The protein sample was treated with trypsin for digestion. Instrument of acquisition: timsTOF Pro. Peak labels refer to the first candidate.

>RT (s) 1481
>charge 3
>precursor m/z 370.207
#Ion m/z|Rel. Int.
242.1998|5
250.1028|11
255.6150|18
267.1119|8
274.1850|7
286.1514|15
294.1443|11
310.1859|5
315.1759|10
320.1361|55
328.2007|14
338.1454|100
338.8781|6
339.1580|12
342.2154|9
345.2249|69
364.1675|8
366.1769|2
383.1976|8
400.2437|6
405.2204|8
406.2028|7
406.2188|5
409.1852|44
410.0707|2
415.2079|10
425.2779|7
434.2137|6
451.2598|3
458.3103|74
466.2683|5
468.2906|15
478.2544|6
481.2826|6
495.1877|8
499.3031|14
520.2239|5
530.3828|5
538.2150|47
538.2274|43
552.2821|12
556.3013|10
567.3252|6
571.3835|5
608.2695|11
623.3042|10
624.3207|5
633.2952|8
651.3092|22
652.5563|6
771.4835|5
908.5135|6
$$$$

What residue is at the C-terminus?
Arginine (R).

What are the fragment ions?
274.1850 y2 +VR; 345.2249 y3 +A; 458.3103 y4 +I; 571.3835 y5 +L; 771.4835 y7 +AE; 908.5135 y8 +H; 338.1454 b3 +AEH; 409.1852 b4 +A; 538.2274 b5 +E; 651.3092 b6 +L; 328.2007 y3-NH3; 320.1361 b3-H2O; 520.2239 b5-H2O; 633.2952 b6-H2O

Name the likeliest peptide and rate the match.
AEHAELIAVR, 99%

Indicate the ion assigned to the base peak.
m/z 338.1454 is labelled b3, which refers to the first 3 residues (AEH), charge 1+.

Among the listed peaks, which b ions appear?
b3, b4, b5 and b6.

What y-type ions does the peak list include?
y2, y3, y4, y5, y7 and y8.

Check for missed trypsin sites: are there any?
Zero.